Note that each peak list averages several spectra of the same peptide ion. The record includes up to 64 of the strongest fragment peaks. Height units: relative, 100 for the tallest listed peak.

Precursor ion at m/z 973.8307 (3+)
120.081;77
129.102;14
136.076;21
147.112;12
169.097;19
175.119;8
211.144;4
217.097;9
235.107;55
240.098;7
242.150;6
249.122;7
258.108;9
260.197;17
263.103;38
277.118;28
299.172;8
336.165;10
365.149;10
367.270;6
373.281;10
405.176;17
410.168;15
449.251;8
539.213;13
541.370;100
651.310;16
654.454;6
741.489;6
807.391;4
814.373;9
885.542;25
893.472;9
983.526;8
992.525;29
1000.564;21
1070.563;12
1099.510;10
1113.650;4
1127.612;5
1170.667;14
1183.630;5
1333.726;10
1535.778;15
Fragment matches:
y1	147.11
y2	260.20
y3	373.28
y5	541.37
y6	654.45
y7	741.49
y9	885.54
y10	1000.56
y11	1113.65
y12	1170.67
y13	1333.73
y15	1535.78
y17²⁺	893.47
y19²⁺	992.53
y21²⁺	1070.56
b2	263.10
b3	410.17
b4	539.21
y1-H2O	129.10
a2	235.11
internal-PA	169.10
internal-IP	211.14
internal-EQ-H2O	240.10
internal-QL	242.15
internal-FE-CO	249.12
internal-EQ	258.11
internal-FE	277.12
internal-QLG	299.17
internal-PTH	336.17
internal-FEQ	405.18
internal-PTHL	449.25
internal-PTHLSD	651.31
immonium F	120.08
immonium Y	136.08
Best candidate: N[Deamidated]FFEQLGVPTHLSDYGLDGSSIPALLK (confidence 0.99)
Theoretical neutral mass: 2918.4702 Da
Protein's organism: Escherichia coli

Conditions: Sample origin: Escherichia coli. Ions fragmented via HCD.